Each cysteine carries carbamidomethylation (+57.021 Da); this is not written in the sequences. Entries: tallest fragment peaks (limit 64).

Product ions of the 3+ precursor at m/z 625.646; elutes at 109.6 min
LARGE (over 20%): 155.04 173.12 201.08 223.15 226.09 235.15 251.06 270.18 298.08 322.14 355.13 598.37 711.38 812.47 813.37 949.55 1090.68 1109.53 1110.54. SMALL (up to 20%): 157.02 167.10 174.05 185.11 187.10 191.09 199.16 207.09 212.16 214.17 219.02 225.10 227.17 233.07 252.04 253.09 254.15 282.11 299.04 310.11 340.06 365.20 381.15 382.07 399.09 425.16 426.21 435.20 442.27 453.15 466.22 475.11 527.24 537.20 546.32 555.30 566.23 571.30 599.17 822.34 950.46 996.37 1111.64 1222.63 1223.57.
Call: AEMSYAICHTLGVRPGL
ID confidence: confident, 99%
Mods: only the fixed ones | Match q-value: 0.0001 | From protein: 5,10-methylenetetrahydrofolate reductase (metF, P0AEZ1) | Position in protein: 280-296 | Species: Escherichia coli | Precursor neutral mass: 1873.916 Da | Residues whose order the peaks leave open: A1-E2, M3-A6, G12-V13, R14-L17
Fragment ions: a2 (173.12); b2 (201.08); y8 (812.47); y10 (1109.53); y9 (949.55); y6 (598.37); y7 (711.38); y10+i (1110.54); y8+i (813.37); y9+i (950.46); y10(2+) (555.30); y10-18(2+) (546.32); y11 (1222.63); y6+i (599.17); y4 (442.27)

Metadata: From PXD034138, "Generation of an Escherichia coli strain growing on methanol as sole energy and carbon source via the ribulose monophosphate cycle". The sample was taken from Escherichia coli. Experimental condition: material: cells. Proteins were cut into peptides with trypsin. The experiment used Orbitrap Fusion Lumos as its mass spectrometer. MS2 resolution: low (0.5 m/z tolerance).